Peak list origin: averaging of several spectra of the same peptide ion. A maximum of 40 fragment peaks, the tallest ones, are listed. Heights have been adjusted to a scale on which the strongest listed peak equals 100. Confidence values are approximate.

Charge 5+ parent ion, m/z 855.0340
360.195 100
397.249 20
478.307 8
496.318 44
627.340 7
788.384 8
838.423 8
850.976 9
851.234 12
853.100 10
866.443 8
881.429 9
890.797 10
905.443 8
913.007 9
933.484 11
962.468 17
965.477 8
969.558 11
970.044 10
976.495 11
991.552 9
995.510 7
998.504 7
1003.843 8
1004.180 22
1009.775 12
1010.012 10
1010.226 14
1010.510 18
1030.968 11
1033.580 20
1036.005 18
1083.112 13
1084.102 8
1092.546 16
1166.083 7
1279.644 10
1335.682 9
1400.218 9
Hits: {"VHHAYDSDRFLVYASPAVAEALKGEESHSLAEVEIFVGK": "about even, 60%"}
Interpreted peaks:
991.552,y9
866.443,y25^3+
881.429,b15^2+
965.477,b17^2+

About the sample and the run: The sample was taken from Escherichia coli. Peptides were fragmented with HCD.